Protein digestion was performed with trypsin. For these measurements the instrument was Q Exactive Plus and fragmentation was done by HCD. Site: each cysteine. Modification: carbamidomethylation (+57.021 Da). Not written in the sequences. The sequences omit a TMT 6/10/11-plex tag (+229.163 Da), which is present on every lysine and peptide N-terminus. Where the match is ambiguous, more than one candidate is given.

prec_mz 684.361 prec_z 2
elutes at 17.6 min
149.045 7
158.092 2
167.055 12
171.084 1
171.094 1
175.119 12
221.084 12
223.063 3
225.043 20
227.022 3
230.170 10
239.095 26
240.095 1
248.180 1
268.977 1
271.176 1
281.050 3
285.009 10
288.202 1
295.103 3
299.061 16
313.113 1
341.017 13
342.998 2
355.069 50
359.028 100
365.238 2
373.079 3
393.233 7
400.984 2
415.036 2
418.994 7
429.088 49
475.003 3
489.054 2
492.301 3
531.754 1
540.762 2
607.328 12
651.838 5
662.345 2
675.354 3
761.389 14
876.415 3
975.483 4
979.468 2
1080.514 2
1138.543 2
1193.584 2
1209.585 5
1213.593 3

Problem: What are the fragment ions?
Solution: 175.12 = y1; 288.20 = y2; 761.39 = y8; 876.42 = y9; 975.48 = y10; 393.23 = b1; 492.30 = b2; 607.33 = b3; 979.47 = b8; 1080.51 = b9; 158.09 = y1-NH3; 271.18 = y2-NH3; 365.24 = a1; 675.35 = prec-H2O 2+; 230.17 = whole tag

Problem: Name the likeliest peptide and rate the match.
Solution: YVDGSGGNTLR
Conf.: almost certain

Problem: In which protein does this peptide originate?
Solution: PLP-dependent aminotransferase family protein (E8L03_04630, A0ABX6NES7), residues 361 to 371 (other genes whose proteins hold it: 1).

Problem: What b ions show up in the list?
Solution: b1, b2, b3, b8 and b9.

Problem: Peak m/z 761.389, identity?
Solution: Ion y8 is the peak at m/z 761.389: the last 8 residues (GSGGNTLR), charge 1+.

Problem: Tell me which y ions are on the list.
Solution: y1, y2, y8, y9 and y10.